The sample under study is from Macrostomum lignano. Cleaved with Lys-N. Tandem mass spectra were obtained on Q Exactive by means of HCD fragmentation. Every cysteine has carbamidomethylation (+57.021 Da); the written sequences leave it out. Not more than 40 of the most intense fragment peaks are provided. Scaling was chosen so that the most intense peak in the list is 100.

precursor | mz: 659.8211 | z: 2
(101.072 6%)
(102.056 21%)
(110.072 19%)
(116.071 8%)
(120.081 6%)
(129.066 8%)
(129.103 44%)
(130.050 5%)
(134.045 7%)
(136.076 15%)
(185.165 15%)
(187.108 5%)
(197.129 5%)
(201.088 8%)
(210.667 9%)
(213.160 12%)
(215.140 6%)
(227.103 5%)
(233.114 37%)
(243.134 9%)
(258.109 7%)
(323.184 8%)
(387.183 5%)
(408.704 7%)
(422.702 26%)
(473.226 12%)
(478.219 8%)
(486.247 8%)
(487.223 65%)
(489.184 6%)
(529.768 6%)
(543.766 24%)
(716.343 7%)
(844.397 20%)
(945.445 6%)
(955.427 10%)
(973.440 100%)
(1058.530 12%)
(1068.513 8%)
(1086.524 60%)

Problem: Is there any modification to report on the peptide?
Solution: No, none to report.

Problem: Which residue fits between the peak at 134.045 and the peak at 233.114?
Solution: The difference is 99.069, which corresponds to valine (V), residue mass 99.068.

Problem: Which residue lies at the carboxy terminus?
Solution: Aspartate, symbol D.

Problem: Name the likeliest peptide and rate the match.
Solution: KGHYTEGAELVD
Assignment confidence: high

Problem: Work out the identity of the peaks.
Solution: 973.440 = b9; 487.223 = b9(2+); 1086.524 = b10; 233.114 = y2; 422.702 = b8(2+); 543.766 = b10(2+); 102.056 = immonium E; 844.397 = b8; 110.072 = immonium H; 185.165 = int(LV-CO); 136.076 = immonium Y; 1058.530 = a10; 213.160 = int(LV); 955.427 = b9-H2O; 243.134 = int(EL); 486.247 = b4; 1068.513 = b10-H2O; 323.184 = b3; 129.066 = int(GA); 478.219 = b9-H2O(2+); 201.088 = int(AE); 134.045 = y1; 716.343 = b6; 258.109 = int(EGA); 215.140 = int(EL-CO); 945.445 = a9; 101.072 = int(GA-CO); 387.183 = b7(2+)